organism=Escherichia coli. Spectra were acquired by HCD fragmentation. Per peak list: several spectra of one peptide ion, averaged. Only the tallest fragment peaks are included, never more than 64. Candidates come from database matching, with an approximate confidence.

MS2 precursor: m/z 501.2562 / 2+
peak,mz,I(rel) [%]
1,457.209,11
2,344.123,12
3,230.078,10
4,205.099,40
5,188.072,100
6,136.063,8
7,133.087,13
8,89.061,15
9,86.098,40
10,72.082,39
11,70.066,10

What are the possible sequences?
DNNIQLVW
Probability correct: 0.99

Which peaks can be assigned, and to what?
205.099 [y1], 86.098 [imm. L/I], 72.082 [imm. V], 344.123 [b3], 457.209 [b4], 230.078 [b2]

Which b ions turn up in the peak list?
b2, b3 and b4.